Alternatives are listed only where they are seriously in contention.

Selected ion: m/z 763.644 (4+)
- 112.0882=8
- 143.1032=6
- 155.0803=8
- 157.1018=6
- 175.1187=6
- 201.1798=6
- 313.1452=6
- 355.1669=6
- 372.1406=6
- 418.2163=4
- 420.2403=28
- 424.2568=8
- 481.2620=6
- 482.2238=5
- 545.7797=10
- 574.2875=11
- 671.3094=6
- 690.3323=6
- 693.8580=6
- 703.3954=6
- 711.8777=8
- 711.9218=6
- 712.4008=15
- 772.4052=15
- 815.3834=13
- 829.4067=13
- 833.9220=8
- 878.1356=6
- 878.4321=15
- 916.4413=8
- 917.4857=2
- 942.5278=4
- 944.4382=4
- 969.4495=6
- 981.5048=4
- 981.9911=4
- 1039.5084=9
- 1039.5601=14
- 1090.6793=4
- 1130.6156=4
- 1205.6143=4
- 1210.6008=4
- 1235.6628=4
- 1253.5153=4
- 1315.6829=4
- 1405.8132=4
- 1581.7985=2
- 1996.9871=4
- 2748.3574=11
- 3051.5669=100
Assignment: [+304.2054]-DGGGVRDEGPAAAGDGLGRPLGPTPSQSR (90%)
Formula: C119[13C]7H207N42[15N]O45 | Theoretical neutral mass: 3050.5436 Da | Matched intensity: 53% | Backbone bonds with an ion: 10 of 28 | Protein's organism: Homo sapiens | Measured neutral mass: 3050.547 Da | Residues the ladder does not order: G2-D7, G9-A12, A13-D15, G16-R19, P20-L21, P23-T24, P25-S28
Ion assignments: [(175.1187, "y1"), (574.2875, "y5"), (772.4052, "y7"), (829.4067, "y8"), (1039.5601, "y10"), (981.5048, "y21++"), (420.2403, "b1"), (481.2620, "b7++"), (545.7797, "b8++"), (693.8580, "b12++"), (815.3834, "b15++"), (1235.6628, "y12-NH3"), (3051.5669, "p"), (112.0882, "imm(R-NH3)")]

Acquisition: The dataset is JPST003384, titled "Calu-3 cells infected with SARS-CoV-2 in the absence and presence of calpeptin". Species: Homo sapiens. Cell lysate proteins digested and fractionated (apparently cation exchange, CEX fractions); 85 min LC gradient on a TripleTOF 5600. Sample conditions: strain: Calu-3; material: cells. Peptides were produced with trypsin as the protease. Instrument for these spectra: TripleTOF 5600.